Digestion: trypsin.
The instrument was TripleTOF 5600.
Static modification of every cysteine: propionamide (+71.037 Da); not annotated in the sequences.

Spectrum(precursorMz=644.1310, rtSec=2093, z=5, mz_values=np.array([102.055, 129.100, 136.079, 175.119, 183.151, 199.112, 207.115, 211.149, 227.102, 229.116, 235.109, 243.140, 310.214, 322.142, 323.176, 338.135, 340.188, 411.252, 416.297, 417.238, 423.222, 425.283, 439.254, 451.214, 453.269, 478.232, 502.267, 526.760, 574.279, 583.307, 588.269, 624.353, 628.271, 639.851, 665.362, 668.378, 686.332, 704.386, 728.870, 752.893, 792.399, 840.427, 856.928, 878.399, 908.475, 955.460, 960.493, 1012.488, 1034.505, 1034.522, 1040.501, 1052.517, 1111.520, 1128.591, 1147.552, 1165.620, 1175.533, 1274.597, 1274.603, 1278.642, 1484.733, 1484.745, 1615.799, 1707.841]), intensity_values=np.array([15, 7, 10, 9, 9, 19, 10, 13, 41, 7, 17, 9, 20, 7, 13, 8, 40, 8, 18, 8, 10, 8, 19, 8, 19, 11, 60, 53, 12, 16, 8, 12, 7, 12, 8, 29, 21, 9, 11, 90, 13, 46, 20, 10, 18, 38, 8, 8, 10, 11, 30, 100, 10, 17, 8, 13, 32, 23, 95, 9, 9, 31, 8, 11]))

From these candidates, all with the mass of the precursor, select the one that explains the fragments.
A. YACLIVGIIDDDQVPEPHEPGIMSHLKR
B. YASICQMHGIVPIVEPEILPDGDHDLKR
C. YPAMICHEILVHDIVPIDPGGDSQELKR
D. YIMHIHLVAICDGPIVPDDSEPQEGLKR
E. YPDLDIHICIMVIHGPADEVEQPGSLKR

B fits best. In terms of matched b and y ions, the counts are 3 for A, 21 for B, 3 for C, 5 for D and 3 for E.

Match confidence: firm
Ions assigned:
ion	m/z
immonium E	102.06
y1	175.12
a2	207.12
int(EP)	227.10
int(VE)	229.12
b2	235.11
int(IVP)	310.21
b3	322.14
int(PEI)	340.19
y3	416.30
int(PIVE)	439.25
int(PEIL)	453.27
y8 2+	478.23
y13 3+	502.27
y9 2+	526.76
y10 2+	583.31
b10 2+	588.27
y11 2+	639.85
y5	668.38
b12 2+	686.33
y13 2+	752.89
b14 2+	792.40
y7	840.43
b15 2+	856.93
y8	955.46
y9-H2O	1034.51
y9	1052.52
b10	1175.53
b11	1274.60
b13	1484.73
y14-H2O	1615.80